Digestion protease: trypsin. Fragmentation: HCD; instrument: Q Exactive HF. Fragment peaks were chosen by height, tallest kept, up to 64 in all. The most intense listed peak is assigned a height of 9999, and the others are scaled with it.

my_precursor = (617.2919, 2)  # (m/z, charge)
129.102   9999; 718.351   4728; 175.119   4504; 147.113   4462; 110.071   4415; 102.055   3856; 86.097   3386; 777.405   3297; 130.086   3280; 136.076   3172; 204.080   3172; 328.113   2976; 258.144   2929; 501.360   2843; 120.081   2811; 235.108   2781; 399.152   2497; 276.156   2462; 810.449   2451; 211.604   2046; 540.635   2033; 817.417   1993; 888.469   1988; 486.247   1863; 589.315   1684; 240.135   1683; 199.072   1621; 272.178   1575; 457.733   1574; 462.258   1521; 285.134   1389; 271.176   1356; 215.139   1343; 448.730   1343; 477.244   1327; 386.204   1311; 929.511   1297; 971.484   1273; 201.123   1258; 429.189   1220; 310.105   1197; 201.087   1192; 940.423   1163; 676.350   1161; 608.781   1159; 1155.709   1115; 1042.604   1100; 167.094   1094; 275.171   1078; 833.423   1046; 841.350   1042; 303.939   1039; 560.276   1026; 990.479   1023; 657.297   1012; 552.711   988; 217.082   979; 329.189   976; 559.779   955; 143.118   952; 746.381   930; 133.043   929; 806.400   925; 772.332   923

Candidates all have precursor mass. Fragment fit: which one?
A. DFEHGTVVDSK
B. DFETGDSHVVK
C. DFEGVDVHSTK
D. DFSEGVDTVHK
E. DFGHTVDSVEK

Option E: DFGHTVDSVEK.

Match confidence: 99%
Assignments:
147.11	y1
276.16	y2
462.26	y4
676.35	y6
777.41	y7
457.73	y8(2+)
971.48	y9
486.25	y9(2+)
559.78	y10(2+)
657.30	b6
772.33	b7
129.10	y1-H2O
130.09	y1-NH3
258.14	y2-H2O
448.73	y8-H2O(2+)
477.24	y9-H2O(2+)
841.35	b8-H2O
940.42	b9-H2O
235.11	a2
608.78	p-NH3(2+)
102.06	E immonium
110.07	H immonium
120.08	F immonium
560.28	y10(2+) 13C